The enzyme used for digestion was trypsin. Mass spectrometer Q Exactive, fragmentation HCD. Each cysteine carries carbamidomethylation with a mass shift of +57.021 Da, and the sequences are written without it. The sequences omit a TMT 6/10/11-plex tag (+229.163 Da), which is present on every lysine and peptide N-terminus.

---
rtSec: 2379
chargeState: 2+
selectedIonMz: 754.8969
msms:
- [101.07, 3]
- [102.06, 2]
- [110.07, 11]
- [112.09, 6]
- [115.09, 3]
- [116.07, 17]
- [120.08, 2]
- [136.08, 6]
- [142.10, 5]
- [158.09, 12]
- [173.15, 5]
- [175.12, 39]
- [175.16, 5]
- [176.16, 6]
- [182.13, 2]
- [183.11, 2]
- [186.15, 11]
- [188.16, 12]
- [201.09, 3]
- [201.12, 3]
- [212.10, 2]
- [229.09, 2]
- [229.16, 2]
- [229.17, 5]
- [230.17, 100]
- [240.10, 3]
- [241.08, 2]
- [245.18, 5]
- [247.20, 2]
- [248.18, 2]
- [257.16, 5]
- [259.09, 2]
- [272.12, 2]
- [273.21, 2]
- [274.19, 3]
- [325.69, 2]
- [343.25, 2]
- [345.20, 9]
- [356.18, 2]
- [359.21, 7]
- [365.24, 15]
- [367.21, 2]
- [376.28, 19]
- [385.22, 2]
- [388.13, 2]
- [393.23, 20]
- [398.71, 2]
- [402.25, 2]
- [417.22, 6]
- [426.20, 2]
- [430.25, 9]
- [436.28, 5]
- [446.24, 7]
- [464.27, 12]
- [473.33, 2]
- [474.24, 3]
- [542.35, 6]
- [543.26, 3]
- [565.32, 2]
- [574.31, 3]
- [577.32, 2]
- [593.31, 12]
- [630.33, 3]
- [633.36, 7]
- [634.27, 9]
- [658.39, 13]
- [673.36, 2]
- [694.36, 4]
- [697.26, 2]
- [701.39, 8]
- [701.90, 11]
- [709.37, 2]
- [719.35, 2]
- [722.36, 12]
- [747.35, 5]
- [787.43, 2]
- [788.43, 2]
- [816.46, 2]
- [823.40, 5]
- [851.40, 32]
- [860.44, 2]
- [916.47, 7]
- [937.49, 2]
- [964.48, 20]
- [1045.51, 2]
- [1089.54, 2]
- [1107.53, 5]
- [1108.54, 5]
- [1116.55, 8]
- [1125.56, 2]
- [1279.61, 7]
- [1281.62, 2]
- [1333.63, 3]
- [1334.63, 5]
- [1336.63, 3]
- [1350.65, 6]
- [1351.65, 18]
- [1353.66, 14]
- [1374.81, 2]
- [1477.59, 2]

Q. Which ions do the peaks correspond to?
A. 175.12 = y1 +R, 274.19 = y2 +V, 402.25 = y3 +Q, 658.39 = y5 +LE(+14.02), 787.43 = y6 +E, 916.47 = y7 +E, 1045.51 = y8 +E, 1116.55 = y9 +A, 393.23 = b1 +Y, 464.27 = b2 +A, 593.31 = b3 +E, 722.36 = b4 +E, 851.40 = b5 +E, 964.48 = b6 +L, 1107.53 = b7 +E(+14.02), 158.09 = y1-NH3, 257.16 = y2-NH3, 385.22 = y3-NH3, 1089.54 = b7-H2O, 365.24 = a1, 436.28 = a2, 565.32 = a3, 694.36 = a4, 823.40 = a5, 388.13 = int(EEE), 101.07 = imm. Q, 102.06 = imm. E, 112.09 = imm. R-NH3, 136.08 = imm. Y, 230.17 = intact tag, 1108.54 = b7 isotope

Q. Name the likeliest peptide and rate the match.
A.
1. YAEEELE(+14.02)QVR	strong